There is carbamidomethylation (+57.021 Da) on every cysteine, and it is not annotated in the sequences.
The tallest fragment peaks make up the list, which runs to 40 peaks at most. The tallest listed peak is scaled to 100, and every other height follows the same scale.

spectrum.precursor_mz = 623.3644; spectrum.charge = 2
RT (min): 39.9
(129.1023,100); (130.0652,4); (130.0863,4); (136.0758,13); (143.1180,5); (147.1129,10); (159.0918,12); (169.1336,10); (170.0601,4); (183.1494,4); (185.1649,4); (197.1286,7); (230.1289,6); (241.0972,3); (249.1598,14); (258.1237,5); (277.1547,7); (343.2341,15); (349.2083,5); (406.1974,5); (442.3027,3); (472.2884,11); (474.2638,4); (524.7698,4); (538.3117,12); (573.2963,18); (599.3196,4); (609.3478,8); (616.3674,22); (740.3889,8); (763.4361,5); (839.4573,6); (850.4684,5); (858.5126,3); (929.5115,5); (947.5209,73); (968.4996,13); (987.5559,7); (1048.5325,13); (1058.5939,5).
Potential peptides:
* GLKPSFPGITTK (confidence 99%)
Modified residues: none
Calculated monoisotopic mass: 1244.7129 Da
Precursor error: +1.1 ppm
Intensity explained: 56%
Bonds covered: 7 of 11
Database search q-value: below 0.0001
Organism: Sulfurospirillum multivorans
Labelled peaks:
147.1129: y1
349.2083: y3
616.3674: y6
763.4361: y7
850.4684: y8
947.5209: y9
474.2638: y9^2
538.3117: y10^2
129.1023: y1-H2O
130.0863: y1-NH3
929.5115: y9-H2O
1058.5939: y10-NH3
143.1180: a2
599.3196: int PSFPGI

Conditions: Organisms in this study: Sulfurospirillum multivorans and Sulfurospirillum cavolei NBRC 109482. Sample conditions: material: cells; extract: crude extract, short SDS gel cleanup. Proteins were digested with trypsin. Fragmentation was carried out by HCD, with Orbitrap Fusion as the instrument.